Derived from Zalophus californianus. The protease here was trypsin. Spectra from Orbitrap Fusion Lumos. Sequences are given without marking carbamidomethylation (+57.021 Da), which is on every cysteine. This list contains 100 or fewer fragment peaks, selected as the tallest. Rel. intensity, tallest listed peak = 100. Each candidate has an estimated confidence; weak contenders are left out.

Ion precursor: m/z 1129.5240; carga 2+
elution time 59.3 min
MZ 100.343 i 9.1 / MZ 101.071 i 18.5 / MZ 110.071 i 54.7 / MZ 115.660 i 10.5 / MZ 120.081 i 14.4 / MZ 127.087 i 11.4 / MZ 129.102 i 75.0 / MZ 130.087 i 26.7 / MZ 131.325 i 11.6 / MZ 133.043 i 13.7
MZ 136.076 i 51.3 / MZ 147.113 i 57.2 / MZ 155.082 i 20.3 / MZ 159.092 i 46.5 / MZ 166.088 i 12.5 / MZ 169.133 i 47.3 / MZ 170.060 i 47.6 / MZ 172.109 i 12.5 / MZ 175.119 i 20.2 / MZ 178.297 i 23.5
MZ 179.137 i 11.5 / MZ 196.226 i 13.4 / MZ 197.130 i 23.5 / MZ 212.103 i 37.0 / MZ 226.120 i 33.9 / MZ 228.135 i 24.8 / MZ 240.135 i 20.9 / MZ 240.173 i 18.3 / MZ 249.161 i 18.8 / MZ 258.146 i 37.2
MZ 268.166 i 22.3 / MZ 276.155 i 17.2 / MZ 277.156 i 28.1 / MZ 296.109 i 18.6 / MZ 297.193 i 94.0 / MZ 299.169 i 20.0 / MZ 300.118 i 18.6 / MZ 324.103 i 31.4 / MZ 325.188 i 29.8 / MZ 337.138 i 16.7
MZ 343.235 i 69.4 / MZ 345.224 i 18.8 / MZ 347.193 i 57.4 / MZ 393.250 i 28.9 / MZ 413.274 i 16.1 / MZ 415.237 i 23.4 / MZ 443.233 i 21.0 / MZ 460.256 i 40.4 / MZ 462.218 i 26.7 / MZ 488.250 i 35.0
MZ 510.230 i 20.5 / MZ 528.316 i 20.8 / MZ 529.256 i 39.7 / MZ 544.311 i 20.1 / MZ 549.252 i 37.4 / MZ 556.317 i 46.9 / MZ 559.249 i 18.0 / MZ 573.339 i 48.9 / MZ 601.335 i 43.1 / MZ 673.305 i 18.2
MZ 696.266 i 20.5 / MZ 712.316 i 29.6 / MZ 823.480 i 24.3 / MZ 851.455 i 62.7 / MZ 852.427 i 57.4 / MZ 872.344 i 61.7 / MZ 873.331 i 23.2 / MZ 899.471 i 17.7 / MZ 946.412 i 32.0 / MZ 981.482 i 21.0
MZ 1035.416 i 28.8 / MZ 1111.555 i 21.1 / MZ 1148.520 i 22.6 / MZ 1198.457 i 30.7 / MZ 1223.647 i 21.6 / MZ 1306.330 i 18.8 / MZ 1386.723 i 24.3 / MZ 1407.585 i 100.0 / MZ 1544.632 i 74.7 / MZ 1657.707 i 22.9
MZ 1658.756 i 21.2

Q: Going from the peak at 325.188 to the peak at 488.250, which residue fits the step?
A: The peaks are 163.062 apart, matching tyrosine (Y) with residue mass 163.063.

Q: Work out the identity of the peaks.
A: 110.071 -> imm(H), 127.087 -> a2+, 129.102 -> y1-H2O+, 130.087 -> y1-NH3+, 133.043 -> imm(C(cam)), 136.076 -> imm(Y), 147.113 -> y1+, 155.082 -> b2+, 212.103 -> b3+, 258.146 -> y2-H2O+, 268.166 -> int(PGL), 276.155 -> y2+, 297.193 -> a4+, 325.188 -> b4+, 347.193 -> y3+, 460.256 -> a5+, 462.218 -> y4+, 488.250 -> b5+, 544.311 -> int(PGLYL), 549.252 -> y5+, 573.339 -> a6+, 601.335 -> b6+, 712.316 -> y6+, 872.344 -> y7+, 1035.416 -> y8+, 1223.647 -> b12+, 1407.585 -> y12+, 1544.632 -> y13+, 1657.707 -> y14+

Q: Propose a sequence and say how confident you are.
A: GPGLYLIHGSDLYCYSDAEK (confidence 99%)

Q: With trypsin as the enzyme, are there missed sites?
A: No.

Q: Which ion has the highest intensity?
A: Assignment for m/z 1407.585: y12+, i.e. the last 12 residues (GSDLYCYSDAEK), charge 1+.

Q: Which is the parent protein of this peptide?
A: Hemopexin (HPX, A0A6J2C3G1), residues 423 to 442.

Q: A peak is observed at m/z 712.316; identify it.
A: m/z 712.316 is due to y6+, that is, the last 6 residues (YSDAEK), charge 1+.